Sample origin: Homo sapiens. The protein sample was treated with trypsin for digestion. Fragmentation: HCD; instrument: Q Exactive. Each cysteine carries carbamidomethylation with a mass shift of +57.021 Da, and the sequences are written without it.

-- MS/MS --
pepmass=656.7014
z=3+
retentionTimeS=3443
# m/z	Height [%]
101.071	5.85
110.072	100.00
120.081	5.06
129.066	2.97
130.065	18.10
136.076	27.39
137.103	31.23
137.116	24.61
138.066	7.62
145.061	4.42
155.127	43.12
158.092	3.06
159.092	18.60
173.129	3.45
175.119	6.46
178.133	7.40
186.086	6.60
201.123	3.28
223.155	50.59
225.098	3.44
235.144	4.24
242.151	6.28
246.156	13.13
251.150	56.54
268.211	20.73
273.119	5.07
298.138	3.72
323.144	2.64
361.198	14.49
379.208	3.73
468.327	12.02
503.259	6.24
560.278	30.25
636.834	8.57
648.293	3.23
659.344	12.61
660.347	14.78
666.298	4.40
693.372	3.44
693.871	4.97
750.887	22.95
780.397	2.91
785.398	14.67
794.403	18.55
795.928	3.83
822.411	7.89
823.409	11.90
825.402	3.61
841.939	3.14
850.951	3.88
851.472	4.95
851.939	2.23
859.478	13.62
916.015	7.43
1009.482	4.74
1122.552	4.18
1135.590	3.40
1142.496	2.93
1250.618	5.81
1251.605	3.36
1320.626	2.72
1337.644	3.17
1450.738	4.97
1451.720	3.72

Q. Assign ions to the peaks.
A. 155.127: y1, 268.211: y2, 468.327: y4, 859.478: y15(2+), 916.015: y16(2+), 251.150: b2, 379.208: b3, 636.834: b11(2+), 693.372: b12(2+), 750.887: b13(2+), 794.403: b14(2+), 850.951: b15(2+), 137.116: y1-H2O, 361.198: b3-H2O, 785.398: b14-H2O(2+), 841.939: b15-H2O(2+), 223.155: a2, 173.129: internal SL-CO, 201.123: internal SL, 242.151: internal LQ, 101.071: imm Q, 110.072: imm H, 693.871: b12(2+) iso1

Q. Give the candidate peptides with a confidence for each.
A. HLQLAIR[Label:13C(6)15N(4)]GDEELDSLIK[Label:13C(6)15N(2)] (99%)

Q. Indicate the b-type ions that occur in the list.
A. b2, b3, b11, b12, b13, b14 and b15.

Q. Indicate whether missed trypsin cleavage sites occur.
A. None.